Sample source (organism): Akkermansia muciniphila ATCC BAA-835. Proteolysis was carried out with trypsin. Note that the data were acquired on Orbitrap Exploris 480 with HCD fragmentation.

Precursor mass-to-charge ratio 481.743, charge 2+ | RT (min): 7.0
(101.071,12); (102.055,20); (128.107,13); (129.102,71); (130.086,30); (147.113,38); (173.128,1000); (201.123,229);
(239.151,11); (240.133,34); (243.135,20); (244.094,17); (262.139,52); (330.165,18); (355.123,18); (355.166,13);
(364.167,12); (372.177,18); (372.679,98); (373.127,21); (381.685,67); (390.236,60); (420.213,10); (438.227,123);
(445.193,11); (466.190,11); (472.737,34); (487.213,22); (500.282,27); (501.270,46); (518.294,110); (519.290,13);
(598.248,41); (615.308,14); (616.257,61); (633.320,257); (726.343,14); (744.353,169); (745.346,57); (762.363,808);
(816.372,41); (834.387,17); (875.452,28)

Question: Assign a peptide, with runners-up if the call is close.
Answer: SLEDQKDK
Probability correct: 99%
Other possibilities: nothing close

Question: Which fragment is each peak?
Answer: immonium Q 101.071, immonium E 102.055, y1-H2O 129.102, y1-NH3 130.086, y1 147.113, a2 173.128, b2 201.123, int(LE) 243.135, int(DQ) 244.094, y2 262.139, b3 330.165, y6-H2O(2+) 372.679, y6(2+) 381.685, y3 390.236, y7(2+) 438.227, b4 445.193, precursor-H2O(2+) 472.737, int(DQKD) 487.213, y4-H2O 500.282, y4-NH3 501.270, y4 518.294, y5-H2O 615.308, y5 633.320, y6-H2O 744.353, y6 762.363, b7 816.372, y7 875.452

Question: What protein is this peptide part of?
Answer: Transcriptional regulator, MarR family with acetyltransferase activity (Amuc_0834, B2UQD2), residues 86 to 93.

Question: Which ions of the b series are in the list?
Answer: b2, b3, b4 and b7.

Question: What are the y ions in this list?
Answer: y1, y2, y3, y4, y5, y6 and y7.